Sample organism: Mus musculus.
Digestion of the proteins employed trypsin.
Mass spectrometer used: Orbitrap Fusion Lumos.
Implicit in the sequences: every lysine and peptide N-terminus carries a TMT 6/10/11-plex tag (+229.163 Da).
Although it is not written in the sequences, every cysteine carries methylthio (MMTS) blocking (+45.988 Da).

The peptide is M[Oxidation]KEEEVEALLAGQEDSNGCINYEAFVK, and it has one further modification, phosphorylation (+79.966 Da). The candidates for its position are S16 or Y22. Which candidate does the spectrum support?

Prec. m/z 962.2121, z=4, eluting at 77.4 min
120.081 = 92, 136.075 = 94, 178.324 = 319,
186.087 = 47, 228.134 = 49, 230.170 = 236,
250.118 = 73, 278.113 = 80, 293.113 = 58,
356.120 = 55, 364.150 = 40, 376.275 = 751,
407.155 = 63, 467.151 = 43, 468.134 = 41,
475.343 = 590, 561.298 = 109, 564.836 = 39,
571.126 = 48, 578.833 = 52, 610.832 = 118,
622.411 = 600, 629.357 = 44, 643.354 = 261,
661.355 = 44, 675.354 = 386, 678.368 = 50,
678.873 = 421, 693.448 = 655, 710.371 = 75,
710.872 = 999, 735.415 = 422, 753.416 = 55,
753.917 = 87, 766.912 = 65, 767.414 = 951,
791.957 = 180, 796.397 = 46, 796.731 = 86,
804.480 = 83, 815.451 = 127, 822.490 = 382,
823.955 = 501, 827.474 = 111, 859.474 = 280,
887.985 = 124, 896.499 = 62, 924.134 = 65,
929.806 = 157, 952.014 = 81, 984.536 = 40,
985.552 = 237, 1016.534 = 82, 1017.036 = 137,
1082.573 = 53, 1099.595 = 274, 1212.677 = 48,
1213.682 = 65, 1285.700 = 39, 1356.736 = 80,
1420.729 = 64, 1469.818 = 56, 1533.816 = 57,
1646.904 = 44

When tested against y6 at 985.552, y7 at 1099.595 and y8 at 1212.677, the placement at S16 holds and the placement at Y22 does not. The site is S16: M[Oxidation]KEEEVEALLAGQEDS[Phospho]NGCINYEAFVK.

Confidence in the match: very strong
Fragment assignments:
710.872 b8 2+
767.414 b9 2+
376.275 y1
693.448 y4
622.411 y3
475.343 y2
823.955 b10 2+
675.354 b7 2+
822.490 y5
859.474 b11 2+
1099.595 y7
985.552 y6
230.170 intact tag
1017.036 b14 2+ M+1
887.985 b12 2+
610.832 b6 2+
561.298 b5 2+
136.075 Y immonium
120.081 F immonium
804.480 y5-H2O
1016.534 b14 2+
952.014 b13 2+
278.113 internal NY
1356.736 b8-CH4SO
250.118 internal NY-CO
1213.682 y8 M+1
1420.729 b8
407.155 internal NYE
293.113 internal YE
1533.816 b9
1469.818 b9-CH4SO
1082.573 y7-NH3
228.134 internal IN
1212.677 y8
186.087 internal GQ
1646.904 b10
364.150 internal YEA
1285.700 b7-CH4SO